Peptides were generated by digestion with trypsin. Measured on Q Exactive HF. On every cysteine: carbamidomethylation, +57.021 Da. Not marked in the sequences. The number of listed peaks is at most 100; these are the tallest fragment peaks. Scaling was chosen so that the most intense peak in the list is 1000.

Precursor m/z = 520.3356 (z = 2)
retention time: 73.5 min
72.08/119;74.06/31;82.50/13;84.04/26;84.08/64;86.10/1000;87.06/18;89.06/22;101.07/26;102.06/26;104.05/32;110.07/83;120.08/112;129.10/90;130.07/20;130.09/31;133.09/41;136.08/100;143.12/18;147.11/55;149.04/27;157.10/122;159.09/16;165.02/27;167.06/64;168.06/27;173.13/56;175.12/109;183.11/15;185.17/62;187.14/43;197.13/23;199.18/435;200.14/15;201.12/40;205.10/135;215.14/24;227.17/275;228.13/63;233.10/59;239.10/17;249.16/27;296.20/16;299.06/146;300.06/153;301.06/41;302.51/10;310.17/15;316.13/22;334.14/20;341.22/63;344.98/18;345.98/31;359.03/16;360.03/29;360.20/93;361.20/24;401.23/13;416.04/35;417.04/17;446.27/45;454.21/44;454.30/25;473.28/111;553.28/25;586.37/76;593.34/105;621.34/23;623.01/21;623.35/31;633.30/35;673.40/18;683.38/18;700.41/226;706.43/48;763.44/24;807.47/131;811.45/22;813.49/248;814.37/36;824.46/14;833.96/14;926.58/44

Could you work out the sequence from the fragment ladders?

The precursor has m/z 520.3356 and charge 2+, which gives a neutral mass of 1038.657 Da.

Take water plus a proton (19.018) as the start and read the y series from the C-terminus:
y1 175.12: +156.10 = R
y3 360.20: +185.08 = a gap consistent with A + N, or G + Q
y4 473.28: +113.08 = L/I
y5 586.37: +113.09 = L/I
y6 700.41: +114.04 = N
y7 813.49: +113.08 = L/I
y8 926.58: +113.09 = L/I
From: last y ion; to: whole peptide (MH+); difference: 113.08 = L/I

b-ion ladder, read starting at the N-terminus, from a single proton (1.007):
b2 227.17: +226.16 = a gap consistent with L/I + L/I
b4 454.30: +227.13 = a gap consistent with A + R, or L/I + N, or Q + V

Partial sequence: LLLNLL{185.08}R. Read L as L or I.

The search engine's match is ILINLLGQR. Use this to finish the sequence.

Gap 185.08 -> GQ (185.080)
The peptide's calculated mass is 1038.655 Da.

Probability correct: 0.99
Labelled peaks: 84.04 imm Q-NH3; 86.10 imm L/I; 87.06 imm N; 101.07 imm Q; 175.12 y1; 199.18 a2; 200.14 int(IN-CO); 227.17 b2; 228.13 int(IN); 341.22 int(LIN); 360.20 y3; 454.30 b4; 473.28 y4; 586.37 y5; 683.38 y6-NH3; 700.41 y6; 813.49 y7; 926.58 y8